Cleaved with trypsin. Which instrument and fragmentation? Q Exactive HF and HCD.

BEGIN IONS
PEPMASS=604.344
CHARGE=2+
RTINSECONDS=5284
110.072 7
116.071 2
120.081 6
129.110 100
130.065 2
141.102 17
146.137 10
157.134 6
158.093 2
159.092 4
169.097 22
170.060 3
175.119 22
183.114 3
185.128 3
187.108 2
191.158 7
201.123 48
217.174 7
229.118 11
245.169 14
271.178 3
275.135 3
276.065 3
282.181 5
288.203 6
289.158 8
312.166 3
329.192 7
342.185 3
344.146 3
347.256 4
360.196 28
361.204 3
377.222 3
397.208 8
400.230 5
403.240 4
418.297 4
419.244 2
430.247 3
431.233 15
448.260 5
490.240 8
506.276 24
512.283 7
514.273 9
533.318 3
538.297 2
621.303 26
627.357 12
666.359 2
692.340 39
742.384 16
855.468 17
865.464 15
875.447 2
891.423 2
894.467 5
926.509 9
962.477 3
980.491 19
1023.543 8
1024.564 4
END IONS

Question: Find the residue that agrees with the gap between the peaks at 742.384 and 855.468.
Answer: The match is leucine or isoleucine (L/I): gap 113.084, residue mass 113.084.

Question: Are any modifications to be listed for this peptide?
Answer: No, nothing to report.

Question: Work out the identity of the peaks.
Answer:
ion	m/z
y1	175.119
y3	329.192
y4	400.230
y5	514.273
y6	627.357
y7	742.384
y8	855.468
y9	926.509
y10^2+	512.283
b2	185.128
b3	282.181
y1-17	158.093
y3-17	312.166
a2	157.134

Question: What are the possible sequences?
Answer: LAPALDLNAPGR
Certainty: firm